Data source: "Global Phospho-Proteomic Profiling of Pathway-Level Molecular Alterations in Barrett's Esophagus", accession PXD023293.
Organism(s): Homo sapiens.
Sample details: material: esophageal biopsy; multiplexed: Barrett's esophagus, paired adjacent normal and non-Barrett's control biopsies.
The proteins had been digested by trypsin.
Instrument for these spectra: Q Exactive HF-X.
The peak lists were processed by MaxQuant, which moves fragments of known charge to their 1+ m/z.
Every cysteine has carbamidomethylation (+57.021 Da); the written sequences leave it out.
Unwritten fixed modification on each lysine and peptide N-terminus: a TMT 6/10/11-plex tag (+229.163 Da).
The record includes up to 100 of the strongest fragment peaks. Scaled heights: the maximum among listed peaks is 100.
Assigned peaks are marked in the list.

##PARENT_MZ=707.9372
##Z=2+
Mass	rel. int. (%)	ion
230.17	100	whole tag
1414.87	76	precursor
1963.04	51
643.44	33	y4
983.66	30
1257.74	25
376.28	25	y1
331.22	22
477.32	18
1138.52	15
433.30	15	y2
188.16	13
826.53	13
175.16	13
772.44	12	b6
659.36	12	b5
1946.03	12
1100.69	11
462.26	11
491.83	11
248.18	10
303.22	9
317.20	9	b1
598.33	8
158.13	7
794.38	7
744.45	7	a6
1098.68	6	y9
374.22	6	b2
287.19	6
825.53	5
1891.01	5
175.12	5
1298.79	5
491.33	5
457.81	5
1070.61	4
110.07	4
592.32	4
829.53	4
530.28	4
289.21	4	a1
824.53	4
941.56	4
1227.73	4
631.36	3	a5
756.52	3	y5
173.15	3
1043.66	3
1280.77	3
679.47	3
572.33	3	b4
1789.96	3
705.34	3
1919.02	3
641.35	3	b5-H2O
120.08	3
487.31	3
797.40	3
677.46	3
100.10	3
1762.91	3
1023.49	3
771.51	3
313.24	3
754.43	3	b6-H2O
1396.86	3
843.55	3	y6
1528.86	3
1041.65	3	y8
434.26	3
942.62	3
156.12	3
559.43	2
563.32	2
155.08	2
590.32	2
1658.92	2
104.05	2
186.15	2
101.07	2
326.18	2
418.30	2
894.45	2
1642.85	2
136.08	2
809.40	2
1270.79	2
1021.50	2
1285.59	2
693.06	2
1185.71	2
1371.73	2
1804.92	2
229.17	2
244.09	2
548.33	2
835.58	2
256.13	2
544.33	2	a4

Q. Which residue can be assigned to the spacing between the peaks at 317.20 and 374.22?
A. Observed difference: 57.02. Matching residue: glycine (G). Residue mass: 57.02.

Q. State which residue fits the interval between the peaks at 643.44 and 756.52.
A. Peak-to-peak difference 113.08; matches leucine or isoleucine (L/I), residue mass 113.08.

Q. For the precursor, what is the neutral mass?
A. By the relation M = (m/z − 1.00728) × 2, M is 1413.860 Da.

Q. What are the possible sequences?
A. SGPTSLPLGK, 0.99

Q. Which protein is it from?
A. Breast carcinoma-amplified sequence 1 (BCAS1, O75363), residues 366 to 375.

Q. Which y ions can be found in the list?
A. y1, y2, y4, y5, y6, y8 and y9.